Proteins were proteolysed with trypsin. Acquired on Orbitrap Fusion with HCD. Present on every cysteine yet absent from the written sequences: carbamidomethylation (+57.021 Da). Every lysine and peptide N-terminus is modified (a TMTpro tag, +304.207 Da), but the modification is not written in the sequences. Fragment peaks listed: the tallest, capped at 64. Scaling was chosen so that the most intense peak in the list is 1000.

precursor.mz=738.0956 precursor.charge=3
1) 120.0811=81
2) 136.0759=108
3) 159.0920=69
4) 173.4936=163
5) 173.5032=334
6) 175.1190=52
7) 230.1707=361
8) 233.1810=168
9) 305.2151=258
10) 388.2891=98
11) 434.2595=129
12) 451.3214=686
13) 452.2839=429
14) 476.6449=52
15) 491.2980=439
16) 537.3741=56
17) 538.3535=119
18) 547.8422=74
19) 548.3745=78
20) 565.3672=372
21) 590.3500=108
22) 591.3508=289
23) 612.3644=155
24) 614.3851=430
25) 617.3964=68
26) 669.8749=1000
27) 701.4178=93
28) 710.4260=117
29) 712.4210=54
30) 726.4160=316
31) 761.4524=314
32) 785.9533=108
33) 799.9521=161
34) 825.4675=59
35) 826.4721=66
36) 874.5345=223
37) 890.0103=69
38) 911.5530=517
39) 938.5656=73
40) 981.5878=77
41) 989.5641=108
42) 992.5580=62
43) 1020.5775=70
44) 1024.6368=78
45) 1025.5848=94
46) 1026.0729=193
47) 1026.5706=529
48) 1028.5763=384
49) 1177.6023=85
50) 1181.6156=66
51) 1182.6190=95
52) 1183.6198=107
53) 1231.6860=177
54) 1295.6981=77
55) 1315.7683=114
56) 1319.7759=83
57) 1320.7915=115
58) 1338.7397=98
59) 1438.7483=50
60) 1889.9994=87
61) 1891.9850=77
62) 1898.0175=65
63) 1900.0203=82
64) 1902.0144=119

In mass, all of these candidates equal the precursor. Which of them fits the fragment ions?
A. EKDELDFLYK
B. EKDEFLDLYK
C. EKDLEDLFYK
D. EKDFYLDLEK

Result: C, EKDLEDLFYK. Ion matches (b and y): 13 for A, 8 for B, 16 for C and 6 for D.

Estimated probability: 99%
Labelled peaks: 451.32 = y1; 614.39 = y2; 761.45 = y3; 874.53 = y4; 989.56 = y5; 1231.69 = y7; 890.01 = y9++; 434.26 = b1; 981.59 = b3; 491.30 = b3++; 547.84 = b4++; 612.36 = b5++; 1338.74 = b6; 669.87 = b6++; 726.42 = b7++; 799.95 = b8++; 120.08 = Imm-F; 136.08 = Imm-Y; 305.22 = whole tag